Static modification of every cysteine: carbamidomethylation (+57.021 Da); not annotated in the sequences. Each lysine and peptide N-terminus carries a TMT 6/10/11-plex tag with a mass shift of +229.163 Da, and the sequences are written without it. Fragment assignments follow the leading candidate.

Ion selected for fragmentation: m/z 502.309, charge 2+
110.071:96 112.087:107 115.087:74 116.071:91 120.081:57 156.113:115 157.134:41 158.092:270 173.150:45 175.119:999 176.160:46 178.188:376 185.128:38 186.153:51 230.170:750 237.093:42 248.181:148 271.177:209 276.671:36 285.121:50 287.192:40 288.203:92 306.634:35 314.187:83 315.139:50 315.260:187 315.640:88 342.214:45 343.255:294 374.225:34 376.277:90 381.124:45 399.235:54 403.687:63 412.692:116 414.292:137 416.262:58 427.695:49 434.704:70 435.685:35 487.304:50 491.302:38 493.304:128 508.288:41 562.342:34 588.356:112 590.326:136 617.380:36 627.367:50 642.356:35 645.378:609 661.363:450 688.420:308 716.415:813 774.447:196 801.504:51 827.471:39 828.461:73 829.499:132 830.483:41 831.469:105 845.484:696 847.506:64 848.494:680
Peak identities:
112.09: immonium R-NH3
157.13: int. AL-CO
158.09: y1-NH3
175.12: y1
185.13: int. AL
230.17: tag ion
271.18: y2-NH3
288.20: y2
315.26: a1
342.21: y3-NH3
343.26: b1
399.24: y4-NH3
414.29: b2
416.26: y4
493.30: prec-H2O++
588.36: b4
590.33: y6
617.38: a5
627.37: b5-H2O
645.38: b5
661.36: y7
688.42: a6
716.42: b6
801.50: a7
829.50: b7
Top candidate: LASSGALR
Estimated confidence: good
Runners-up: nothing close
Chemical formula: C40[13C]4H79N12[15N]O13 | Backbone bonds with an ion: 6 of 7 | Organism: Homo sapiens

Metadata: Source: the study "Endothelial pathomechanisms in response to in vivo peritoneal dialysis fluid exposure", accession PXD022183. The biological source of the sample is Homo sapiens. Digest: trypsin. For these measurements the instrument was Q Exactive and fragmentation was done by HCD.